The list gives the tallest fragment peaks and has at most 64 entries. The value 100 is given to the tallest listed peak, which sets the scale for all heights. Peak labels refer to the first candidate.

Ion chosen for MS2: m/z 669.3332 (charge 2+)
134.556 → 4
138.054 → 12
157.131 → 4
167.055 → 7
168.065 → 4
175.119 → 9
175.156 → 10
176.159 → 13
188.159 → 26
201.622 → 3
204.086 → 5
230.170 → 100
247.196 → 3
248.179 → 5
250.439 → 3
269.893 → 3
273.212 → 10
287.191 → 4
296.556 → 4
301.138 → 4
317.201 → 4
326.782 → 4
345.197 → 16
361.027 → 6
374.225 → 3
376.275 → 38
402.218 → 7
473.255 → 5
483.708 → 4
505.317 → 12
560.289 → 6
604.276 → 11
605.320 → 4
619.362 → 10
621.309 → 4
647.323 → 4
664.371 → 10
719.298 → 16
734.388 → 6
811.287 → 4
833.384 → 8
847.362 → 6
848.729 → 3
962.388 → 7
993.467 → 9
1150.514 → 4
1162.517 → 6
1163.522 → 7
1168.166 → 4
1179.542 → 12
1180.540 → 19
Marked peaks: {"230.170": "cleaved tag", "317.201": "a(1)", "345.197": "b(1)", "374.225": "a(2)", "376.275": "y(1)", "402.218": "b(2)", "604.276": "b(4)", "619.362": "y(3)", "719.298": "b(5)", "734.388": "y(4)", "847.362": "b(6)", "962.388": "b(7)", "993.467": "y(7)"}
Putative peptide: (tmt)-N(deam)GSDDQDK(tmt) (confidence 0.99)
Molecular formula: C48[13C]8H90N12[15N]2O23; Theoretical neutral mass: 1336.6512 Da; Matched intensity: 48%; Bonds covered: 6 of 7; Taxon: Homo sapiens; Measured neutral mass: 1336.652 Da; Stretches of unproven order: S3-D4

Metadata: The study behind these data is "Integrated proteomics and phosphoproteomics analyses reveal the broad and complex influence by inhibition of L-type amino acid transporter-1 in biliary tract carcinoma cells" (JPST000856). Source species: Homo sapiens. Recorded for this sample: strain: KKU-213; material: biliary tract cancer cells; extract: whole proteome. Protein digestion was performed with trypsin. The instrument used was Q Exactive.